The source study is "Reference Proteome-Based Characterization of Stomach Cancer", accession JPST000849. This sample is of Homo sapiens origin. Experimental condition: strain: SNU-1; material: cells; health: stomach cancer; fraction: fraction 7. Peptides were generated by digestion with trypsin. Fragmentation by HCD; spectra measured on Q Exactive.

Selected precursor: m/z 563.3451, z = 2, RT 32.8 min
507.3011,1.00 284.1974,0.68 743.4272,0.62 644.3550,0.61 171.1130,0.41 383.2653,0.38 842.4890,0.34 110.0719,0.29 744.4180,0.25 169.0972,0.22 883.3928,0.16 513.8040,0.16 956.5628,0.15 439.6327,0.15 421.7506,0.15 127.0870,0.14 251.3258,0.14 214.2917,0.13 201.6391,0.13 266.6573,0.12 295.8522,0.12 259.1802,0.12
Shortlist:
1. VALVVHPGTAR(+6.02) (99%)
Modified residues: a heavy SILAC label on R11; Share of listed intensity explained: 72%; Species: Homo sapiens; Neutral mass: 1124.676 Da; Order not fixed by the main ion series: P7-R11
Fragment annotation:
507.3011,1.00[y5] 284.1974,0.68[b3] 743.4272,0.62[y7] 644.3550,0.61[y6] 171.1130,0.41[b2] 383.2653,0.38[b4] 842.4890,0.34[y8] 110.0719,0.29[imm(H)] 744.4180,0.25[?] 169.0972,0.22[?] 883.3928,0.16[?] 513.8040,0.16[y10²⁺] 956.5628,0.15[?] 439.6327,0.15[?] 421.7506,0.15[y8²⁺] 127.0870,0.14[?] 251.3258,0.14[?] 214.2917,0.13[?] 201.6391,0.13[?] 266.6573,0.12[?] 295.8522,0.12[?] 259.1802,0.12[?]